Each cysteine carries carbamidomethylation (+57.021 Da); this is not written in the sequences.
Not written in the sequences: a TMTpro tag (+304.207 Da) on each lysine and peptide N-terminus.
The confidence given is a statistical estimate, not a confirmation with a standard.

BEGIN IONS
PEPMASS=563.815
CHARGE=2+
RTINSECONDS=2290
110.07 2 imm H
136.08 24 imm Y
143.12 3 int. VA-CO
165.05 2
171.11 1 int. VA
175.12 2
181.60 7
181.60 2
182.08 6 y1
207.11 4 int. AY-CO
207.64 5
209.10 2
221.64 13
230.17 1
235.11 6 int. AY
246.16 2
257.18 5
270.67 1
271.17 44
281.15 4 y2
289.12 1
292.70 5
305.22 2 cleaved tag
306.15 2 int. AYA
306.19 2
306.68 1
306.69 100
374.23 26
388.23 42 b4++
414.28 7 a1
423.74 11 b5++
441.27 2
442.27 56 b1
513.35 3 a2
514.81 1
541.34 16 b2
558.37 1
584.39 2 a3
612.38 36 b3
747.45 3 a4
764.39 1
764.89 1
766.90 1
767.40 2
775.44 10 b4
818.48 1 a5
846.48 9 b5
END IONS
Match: HVAYAVY [0.99]
Modified residues: only the fixed ones
Calculated mass: 1125.6143 Da
Bond coverage: 6 of 6
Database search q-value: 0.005
Observed mass: 1125.615 Da

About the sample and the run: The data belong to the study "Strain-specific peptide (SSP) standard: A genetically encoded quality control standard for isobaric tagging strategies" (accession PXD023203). The sample material stems from Mus musculus. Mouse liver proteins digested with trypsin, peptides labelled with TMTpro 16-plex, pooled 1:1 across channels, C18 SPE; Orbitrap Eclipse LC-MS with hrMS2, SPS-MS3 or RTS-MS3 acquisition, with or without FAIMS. Sample details: material: liver; mixed channels: liver from 8 mouse strains (129S1/SvImJ, A/J, C57BL/6J, CAST/EiJ, NOD/ShiLtJ, NZO/HlLtJ, PWK/PhJ, WSB/EiJ). Cleavage enzyme: trypsin. Setup: Orbitrap Eclipse, HCD.